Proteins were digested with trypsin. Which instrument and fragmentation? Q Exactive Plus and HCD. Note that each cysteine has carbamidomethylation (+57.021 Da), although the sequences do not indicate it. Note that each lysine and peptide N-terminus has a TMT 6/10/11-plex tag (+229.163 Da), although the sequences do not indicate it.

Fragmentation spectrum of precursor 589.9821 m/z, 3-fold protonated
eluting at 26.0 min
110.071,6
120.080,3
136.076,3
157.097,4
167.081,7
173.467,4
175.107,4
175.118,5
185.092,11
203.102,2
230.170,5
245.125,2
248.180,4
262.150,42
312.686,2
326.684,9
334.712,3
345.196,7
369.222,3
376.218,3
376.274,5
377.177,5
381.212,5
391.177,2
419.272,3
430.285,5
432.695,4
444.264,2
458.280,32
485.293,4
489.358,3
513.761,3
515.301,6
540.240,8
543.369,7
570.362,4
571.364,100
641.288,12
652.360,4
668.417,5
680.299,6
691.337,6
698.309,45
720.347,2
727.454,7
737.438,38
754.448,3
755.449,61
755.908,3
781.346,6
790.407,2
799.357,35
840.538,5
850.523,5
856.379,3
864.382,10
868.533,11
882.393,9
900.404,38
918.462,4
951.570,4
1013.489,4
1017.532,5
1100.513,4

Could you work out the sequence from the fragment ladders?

The precursor, m/z 589.9821 with charge state 3+, has neutral mass 1766.924 Da.

y series (read from the C-terminus; start 19.018, water plus a proton):
y1 175.118: +156.100 = R
y2 262.150: +87.032 = S
y3 377.177: +115.027 = maybe D
y4 540.240: +163.063 = Y
y5 641.288: +101.048 = T
y6 698.309: +57.021 = G
y7 799.357: +101.048 = T
y8 900.404: +101.047 = T
y9 1013.489: +113.085 = L/I
y10 1100.513: +87.024 = S
Going from the last y ion to the whole peptide (MH+): 667.42 = a gap, left open

b series, reading in from the N-terminus, initial value a proton (1.007):
b1 345.196: +344.189 = D with the terminal +229.16
b2 458.280: +113.084 = L/I
b3 571.364: +113.084 = L/I
b4 668.417: +97.053 = P
b5 755.449: +87.032 = S
b6 868.533: +113.084 = L/I

From these steps alone: DLLPSLTTGTY(115.027 Da)SR. L stands for leucine or isoleucine, which have the same mass.

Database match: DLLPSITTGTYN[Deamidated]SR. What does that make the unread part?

Gap 115.027 -> N[Deamidated] (115.027)
Its calculated mass is 1766.925 Da, and the precursor gives 1766.924.

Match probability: 0.99
Fragment assignments: imm Y (136.08), int PS-CO (157.10), int PS-H2O (167.08), int TT-CO (175.11), y1 (175.12), int PS (185.09), int TT (203.10), intact tag (230.17), y2-NH3 (245.13), y2 (262.15), b1 (345.20), y3 (377.18), y7-H2O(2+) (391.18), a2 (430.29), b2 (458.28), y4 (540.24), a3 (543.37), b3 (571.36), y5 (641.29), b4 (668.42), y6-H2O (680.30), y6 (698.31), a5 (727.45), b5-H2O (737.44), b5 (755.45), y7-H2O (781.35), y7 (799.36), a6 (840.54), b6-H2O (850.52), b6 (868.53), y8-H2O (882.39), y8 (900.40), b7-H2O (951.57), y9 (1013.49), y10 (1100.51)